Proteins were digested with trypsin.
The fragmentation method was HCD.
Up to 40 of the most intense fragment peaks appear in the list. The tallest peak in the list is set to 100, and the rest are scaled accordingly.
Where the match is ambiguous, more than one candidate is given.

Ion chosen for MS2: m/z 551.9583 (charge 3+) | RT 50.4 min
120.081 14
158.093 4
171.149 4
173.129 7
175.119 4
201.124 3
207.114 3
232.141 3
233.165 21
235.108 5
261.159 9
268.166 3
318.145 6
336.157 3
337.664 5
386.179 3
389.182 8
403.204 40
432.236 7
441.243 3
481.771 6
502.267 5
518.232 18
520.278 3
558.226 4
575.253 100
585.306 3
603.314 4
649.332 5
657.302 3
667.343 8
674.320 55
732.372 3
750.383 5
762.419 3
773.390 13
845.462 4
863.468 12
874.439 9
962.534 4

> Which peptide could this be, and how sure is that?
IFSFTALTVVGDGNGR
Conf.: 0.99
Lower-ranked matches: n/a

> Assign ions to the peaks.
- y6, 575.253
- y7, 674.320
- y4, 403.204
- a2, 233.165
- y5, 518.232
- imm(F), 120.081
- y8, 773.390
- b8-H2O, 863.468
- b2, 261.159
- y9, 874.439
- b6, 667.343
- int. TV-CO, 173.129
- int. SFT-H2O, 318.145
- y7²⁺, 337.664
- int. FS, 235.108
- b6-H2O, 649.332
- y6-NH3, 558.226
- y1, 175.119
- b9-H2O, 962.534
- y1-NH3, 158.093
- int. FS-CO, 207.114
- int. TV, 201.124
- int. SFT, 336.157
- y7-NH3, 657.302
- y4-NH3, 386.179
- b7-H2O, 762.419
- y2, 232.141

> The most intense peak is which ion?
m/z 575.253: y6, the last 6 residues (GDGNGR), charge 1+.